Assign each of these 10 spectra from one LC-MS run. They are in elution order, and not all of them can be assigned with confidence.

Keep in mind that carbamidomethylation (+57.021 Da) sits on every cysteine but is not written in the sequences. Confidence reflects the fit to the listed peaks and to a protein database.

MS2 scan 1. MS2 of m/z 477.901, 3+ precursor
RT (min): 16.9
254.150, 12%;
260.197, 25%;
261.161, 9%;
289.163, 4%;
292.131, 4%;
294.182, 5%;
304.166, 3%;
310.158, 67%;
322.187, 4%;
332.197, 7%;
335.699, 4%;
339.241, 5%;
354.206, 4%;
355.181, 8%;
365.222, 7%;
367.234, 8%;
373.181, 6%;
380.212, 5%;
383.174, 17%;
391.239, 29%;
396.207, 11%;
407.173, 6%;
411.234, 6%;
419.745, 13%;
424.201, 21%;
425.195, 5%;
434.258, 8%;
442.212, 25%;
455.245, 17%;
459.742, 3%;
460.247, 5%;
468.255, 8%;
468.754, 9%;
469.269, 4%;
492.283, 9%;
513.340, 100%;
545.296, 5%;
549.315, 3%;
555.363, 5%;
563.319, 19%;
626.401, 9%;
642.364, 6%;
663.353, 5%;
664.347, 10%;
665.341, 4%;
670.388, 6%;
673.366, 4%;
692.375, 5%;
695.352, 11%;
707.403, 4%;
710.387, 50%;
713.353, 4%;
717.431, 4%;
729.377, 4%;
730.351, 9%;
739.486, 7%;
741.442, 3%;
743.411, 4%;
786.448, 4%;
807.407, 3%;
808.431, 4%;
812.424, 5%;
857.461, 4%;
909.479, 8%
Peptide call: YLDMPVQHVSDK (90%)
Protein's organism: Myxococcus xanthus
Fragment annotation:
- y8++, 455.245
- y6-H2O+, 695.352
- y6+, 713.353
- y7+, 812.424
- y8+, 909.479
Likely co-fragmented peptide: DKFATPFK, 2+, precursor 477.26. Ions: y2+ 294.182, y4+ 492.283, y5+ 563.319, y6+ 710.387, b7+ 807.407

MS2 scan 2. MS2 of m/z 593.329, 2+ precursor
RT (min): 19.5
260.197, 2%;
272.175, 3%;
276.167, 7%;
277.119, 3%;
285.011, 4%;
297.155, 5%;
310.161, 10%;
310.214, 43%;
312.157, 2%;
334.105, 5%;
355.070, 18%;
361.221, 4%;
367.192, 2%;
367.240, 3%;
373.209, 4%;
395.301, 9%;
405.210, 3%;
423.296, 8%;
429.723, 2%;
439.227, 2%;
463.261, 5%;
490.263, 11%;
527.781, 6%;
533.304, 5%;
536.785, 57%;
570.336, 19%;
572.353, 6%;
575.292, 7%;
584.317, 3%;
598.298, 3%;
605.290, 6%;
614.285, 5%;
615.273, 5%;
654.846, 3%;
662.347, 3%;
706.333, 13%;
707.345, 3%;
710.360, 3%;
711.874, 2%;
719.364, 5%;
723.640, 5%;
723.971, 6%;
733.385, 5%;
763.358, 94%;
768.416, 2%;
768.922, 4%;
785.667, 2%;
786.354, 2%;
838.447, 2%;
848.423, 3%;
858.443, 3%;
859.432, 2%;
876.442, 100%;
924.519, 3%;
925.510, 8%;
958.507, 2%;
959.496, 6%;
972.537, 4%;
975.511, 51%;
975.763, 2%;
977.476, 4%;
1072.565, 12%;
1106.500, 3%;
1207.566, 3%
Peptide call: LPVIGTDESVR (99%)
Protein's organism: Myxococcus xanthus
Fragment annotation:
- b3+, 310.214
- y3+, 361.221
- a4+, 395.301
- b4+, 423.296
- y8-H2O++, 429.723
- y4+, 490.263
- y10-H2O++, 527.781
- y10++, 536.785
- p-H2O++, 584.317
- y5+, 605.290
- y6+, 706.333
- y7+, 763.358
- y8+, 876.442
- y9+, 975.511
- y10+, 1072.565

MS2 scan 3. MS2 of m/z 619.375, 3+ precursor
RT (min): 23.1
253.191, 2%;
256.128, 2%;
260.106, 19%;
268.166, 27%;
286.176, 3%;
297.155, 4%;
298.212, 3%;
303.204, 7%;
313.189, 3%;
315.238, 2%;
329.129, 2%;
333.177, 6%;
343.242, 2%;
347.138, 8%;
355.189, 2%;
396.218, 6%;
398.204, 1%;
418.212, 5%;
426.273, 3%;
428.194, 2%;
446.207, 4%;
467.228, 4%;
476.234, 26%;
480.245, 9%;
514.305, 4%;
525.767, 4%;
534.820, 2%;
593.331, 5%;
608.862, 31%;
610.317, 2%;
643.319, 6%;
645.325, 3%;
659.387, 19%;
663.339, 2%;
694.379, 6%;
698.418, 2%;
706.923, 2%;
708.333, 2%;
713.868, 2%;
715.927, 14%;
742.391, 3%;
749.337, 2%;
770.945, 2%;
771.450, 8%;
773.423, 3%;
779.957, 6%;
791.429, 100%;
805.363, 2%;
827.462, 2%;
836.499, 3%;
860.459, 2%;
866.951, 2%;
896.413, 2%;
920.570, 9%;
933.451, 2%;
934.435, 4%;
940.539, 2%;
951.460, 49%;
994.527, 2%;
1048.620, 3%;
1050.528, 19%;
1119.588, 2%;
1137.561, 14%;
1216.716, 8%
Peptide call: LALQLTPAQPVRPQPVK (90%)
Protein's organism: Myxococcus xanthus
Fragment annotation:
- int. PAQ, 297.155
- b3+, 298.212
- int. ALQ, 313.189
- int. TPAQ, 398.204
- b4+, 426.273
- y11++, 608.862
- y12++, 659.387
- y13-H2O++, 706.923
- y13++, 715.927
- y14-H2O++, 770.945
- y14-NH3++, 771.450
- y14++, 779.957
- y15++, 836.499
- y8+, 920.570
- y9+, 1048.620
- y11+, 1216.716
Likely co-fragmented peptide: VSVCPTLFGEK, 2+, precursor 618.82. Ions: b3+ 286.176, y3+ 333.177, b4+ 446.207, y4+ 480.245, y5+ 593.331, y6+ 694.379, y7+ 791.429, y8+ 951.460, y9+ 1050.528, y10+ 1137.561

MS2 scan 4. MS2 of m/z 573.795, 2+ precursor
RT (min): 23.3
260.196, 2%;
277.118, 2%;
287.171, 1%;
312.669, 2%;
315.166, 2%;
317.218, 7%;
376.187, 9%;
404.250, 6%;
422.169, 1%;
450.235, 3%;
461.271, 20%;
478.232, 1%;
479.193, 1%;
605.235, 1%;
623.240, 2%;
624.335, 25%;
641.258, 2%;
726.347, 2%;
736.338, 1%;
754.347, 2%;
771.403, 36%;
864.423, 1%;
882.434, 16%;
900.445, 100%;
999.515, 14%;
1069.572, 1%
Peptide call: FVEFYGSGLK (99%)
Fragment annotation:
- y2+, 260.196
- int. EF, 277.118
- y6++, 312.669
- int. GSGL, 315.166
- y3+, 317.218
- b3+, 376.187
- y4+, 404.250
- y5+, 461.271
- y6+, 624.335
- y7+, 771.403
- y8-H2O+, 882.434
- y8+, 900.445
- y9+, 999.515

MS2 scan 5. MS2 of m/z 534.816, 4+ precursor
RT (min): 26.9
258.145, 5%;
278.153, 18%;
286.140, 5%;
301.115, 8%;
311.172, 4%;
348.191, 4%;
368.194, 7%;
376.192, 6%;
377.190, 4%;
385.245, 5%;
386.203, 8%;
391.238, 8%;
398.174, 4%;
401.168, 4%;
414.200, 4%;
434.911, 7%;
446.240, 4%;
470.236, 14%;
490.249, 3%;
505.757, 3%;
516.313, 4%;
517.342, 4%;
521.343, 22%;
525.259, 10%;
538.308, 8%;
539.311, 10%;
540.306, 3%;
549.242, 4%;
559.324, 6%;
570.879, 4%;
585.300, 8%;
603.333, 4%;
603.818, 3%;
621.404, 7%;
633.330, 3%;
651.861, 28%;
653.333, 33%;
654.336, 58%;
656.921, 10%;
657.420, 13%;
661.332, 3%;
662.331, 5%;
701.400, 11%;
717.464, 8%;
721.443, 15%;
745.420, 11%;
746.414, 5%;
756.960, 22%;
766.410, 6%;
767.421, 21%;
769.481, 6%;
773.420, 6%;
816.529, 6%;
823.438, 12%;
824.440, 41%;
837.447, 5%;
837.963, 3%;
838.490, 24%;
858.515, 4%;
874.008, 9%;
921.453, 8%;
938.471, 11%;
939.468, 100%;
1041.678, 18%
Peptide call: LLYAYAEATVPKVTVITRK (99%)
Fragment annotation:
- int. LYA, 348.191
- int. YAY, 398.174
- y4+, 517.342
- y9++, 521.343
- y15+++, 559.324
- y10++, 570.879
- y11++, 621.404
- b12-H2O++, 651.861
- y12++, 656.921
- y12++ isotope, 657.420
- b13-H2O++, 701.400
- y6+, 717.464
- y13++, 721.443
- y14++, 756.960
- y7+, 816.529
- y15++, 838.490
- y16++, 874.008
- y9+, 1041.678
Likely co-fragmented peptide: GANGIDFLMK, 2+, precursor 533.27. Ions: y2+ 278.153, y3+ 391.238, y4+ 538.308, y5+ 653.333, y7+ 823.438

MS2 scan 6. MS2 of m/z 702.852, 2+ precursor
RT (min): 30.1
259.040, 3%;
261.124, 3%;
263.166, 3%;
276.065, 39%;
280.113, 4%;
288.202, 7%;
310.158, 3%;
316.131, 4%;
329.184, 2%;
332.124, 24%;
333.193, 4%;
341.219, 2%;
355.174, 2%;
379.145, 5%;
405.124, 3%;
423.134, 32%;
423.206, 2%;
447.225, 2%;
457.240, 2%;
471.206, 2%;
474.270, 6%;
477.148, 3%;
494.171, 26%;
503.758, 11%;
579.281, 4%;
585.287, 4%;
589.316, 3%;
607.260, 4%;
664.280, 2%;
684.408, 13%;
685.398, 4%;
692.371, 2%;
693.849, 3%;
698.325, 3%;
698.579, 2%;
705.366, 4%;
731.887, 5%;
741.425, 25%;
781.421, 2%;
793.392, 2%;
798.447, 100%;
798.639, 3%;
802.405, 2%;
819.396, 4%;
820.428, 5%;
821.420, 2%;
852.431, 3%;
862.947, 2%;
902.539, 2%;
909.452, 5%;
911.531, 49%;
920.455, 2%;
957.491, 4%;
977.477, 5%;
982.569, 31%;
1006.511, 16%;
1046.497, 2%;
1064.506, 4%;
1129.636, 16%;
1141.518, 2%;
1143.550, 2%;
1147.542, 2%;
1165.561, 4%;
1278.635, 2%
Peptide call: DCFALGGPLGELR (99%)
Protein's organism: Myxococcus xanthus
Fragment annotation:
- b2+, 276.065
- y2+, 288.202
- int. CFA, 379.145
- b3-H2O+, 405.124
- b3+, 423.134
- y4-NH3+, 457.240
- y4+, 474.270
- b4+, 494.171
- b5+, 607.260
- b6+, 664.280
- y6+, 684.408
- p-H2O++, 693.849
- y7+, 741.425
- y8-NH3+, 781.421
- y8+, 798.447
- y9+, 911.531
- y10+, 982.569
- y11+, 1129.636

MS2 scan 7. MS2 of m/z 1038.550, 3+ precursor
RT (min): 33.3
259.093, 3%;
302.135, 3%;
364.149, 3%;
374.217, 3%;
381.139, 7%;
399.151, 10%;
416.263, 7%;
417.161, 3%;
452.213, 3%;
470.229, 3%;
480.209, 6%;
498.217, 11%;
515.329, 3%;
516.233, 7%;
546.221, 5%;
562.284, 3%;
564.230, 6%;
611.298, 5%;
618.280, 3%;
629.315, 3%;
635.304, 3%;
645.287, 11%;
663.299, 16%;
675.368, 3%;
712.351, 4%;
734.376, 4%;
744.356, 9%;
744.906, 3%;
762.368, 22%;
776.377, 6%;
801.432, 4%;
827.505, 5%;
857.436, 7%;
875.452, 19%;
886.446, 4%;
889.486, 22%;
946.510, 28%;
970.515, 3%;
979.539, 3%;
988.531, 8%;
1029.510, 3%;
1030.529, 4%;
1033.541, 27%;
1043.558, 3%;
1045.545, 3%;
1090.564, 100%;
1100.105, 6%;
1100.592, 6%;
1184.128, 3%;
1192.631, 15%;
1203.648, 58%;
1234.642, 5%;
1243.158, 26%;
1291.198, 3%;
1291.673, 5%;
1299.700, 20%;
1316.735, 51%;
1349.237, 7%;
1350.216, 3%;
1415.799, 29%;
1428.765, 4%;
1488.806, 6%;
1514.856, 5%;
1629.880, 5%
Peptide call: EEGTVITGQNQLQNLGDFGATLGGPILKDK (90%)
Protein's organism: Myxococcus xanthus
Fragment annotation:
- b2+, 259.093
- b4-H2O+, 399.151
- b4+, 417.161
- b5-H2O+, 498.217
- b5+, 516.233
- b6-H2O+, 611.298
- b6+, 629.315
- b7-H2O+, 712.351
- y15++, 744.906
- y8+, 827.505
- y21++, 1100.105
- y23-NH3++, 1184.128
- y23++, 1192.631
- y24-NH3++, 1234.642
- y24++, 1243.158
- y25-NH3++, 1291.198
- y25++, 1299.700
- y26++, 1349.237
- y15+, 1488.806

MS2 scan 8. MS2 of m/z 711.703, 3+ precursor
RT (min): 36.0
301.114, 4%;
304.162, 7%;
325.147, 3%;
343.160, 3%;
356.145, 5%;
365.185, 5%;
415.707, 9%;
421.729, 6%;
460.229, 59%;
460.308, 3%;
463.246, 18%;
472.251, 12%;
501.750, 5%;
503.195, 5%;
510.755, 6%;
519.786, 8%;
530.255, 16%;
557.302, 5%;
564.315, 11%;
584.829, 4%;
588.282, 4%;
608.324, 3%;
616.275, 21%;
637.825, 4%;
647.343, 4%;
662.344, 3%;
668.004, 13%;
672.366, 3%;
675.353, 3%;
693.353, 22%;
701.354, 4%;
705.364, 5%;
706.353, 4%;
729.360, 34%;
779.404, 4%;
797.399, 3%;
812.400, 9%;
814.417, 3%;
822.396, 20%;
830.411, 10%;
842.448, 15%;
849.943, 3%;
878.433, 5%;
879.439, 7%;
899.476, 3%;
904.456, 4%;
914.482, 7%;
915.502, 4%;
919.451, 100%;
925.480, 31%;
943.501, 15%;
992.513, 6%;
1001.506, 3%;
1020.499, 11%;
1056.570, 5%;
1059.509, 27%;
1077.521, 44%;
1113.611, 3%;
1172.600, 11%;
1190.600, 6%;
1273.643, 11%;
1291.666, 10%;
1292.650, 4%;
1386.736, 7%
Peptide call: LPSSACILTLGTPEEFLER (99%)
Protein's organism: Myxococcus xanthus
Fragment annotation:
- y2+, 304.162
- int. PSSA, 343.160
- int. PEE, 356.145
- y7++, 460.229
- y8-H2O++, 501.750
- int. PSSAC, 503.195
- y8++, 510.755
- y9-H2O++, 530.255
- y4+, 564.315
- a6+, 588.282
- b6+, 616.275
- y11-NH3++, 637.825
- y5-H2O+, 675.353
- y5+, 693.353
- b7+, 729.360
- y6+, 822.396
- y14-H2O++, 830.411
- b8+, 842.448
- a9+, 915.502
- y7+, 919.451
- b9-H2O+, 925.480
- b9+, 943.501
- y18-H2O++, 1001.506
- y8+, 1020.499
- b10+, 1056.570
- y9-H2O+, 1059.509
- y9+, 1077.521
- b11+, 1113.611
- y10-H2O+, 1172.600
- y10+, 1190.600
- y11-H2O+, 1273.643
- y11+, 1291.666
- y12-H2O+, 1386.736

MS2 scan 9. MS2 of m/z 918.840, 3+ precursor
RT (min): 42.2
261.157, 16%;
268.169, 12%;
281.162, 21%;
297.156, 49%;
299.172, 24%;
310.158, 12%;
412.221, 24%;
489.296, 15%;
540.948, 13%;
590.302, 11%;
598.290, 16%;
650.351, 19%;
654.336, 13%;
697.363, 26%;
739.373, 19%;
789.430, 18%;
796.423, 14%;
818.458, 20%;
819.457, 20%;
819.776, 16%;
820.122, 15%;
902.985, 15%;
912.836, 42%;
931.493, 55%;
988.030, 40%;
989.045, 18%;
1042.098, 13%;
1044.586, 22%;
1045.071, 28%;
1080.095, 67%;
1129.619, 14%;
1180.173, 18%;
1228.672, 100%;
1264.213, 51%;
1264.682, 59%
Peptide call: QVAPTVALLGNIGMFQAIGLGVDGTRR (90%)
Protein's organism: Myxococcus xanthus
Fragment annotation:
- int. VAP, 268.169
- b3-H2O+, 281.162
- b3+, 299.172
- y4+, 489.296
- b7-NH3+, 650.351
- y15++, 789.430
- y24+++, 819.457
- y17++, 902.985
- p-H2O+++, 912.836
- y18++, 931.493
- y19++, 988.030
- y20++, 1044.586
- y21++, 1080.095
- y22++, 1129.619
- y24++, 1228.672
- y25++, 1264.213

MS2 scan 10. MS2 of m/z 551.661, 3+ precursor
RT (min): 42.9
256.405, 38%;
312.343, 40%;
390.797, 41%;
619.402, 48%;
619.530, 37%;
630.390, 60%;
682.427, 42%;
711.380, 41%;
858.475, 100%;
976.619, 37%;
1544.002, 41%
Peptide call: IQLLDVIPMAIGLEK (60%)
Fragment annotation:
- y6+, 630.390
- b6+, 682.427
- y8+, 858.475

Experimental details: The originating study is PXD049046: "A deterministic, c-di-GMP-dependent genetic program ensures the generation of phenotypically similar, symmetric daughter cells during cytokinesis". Sample source (organism): Myxococcus xanthus. The study asks how the diguanylate cyclase DmxA is recruited to the cell division site in Myxococcus xanthus and how its cytokinesis-timed c-di-GMP burst yields phenotypically similar daughter cells. Proximity labelling with miniTurbo-tagged baits (DmxA, FtsK) versus an sfGFP-miniTurbo control was used in cephalexin-treated cells to find divisome partners. Experimental condition: material: cells; treatment: biotin 100 µM and cephalexin 35 µg/ml; time: 4 h; medium: 1% CTT liquid medium; extract: streptavidin enrichment of biotinylated proteins, on-bead tryptic digest. Protein cleavage by trypsin. Spectra from Orbitrap Exploris 480, fragmentation method HCD.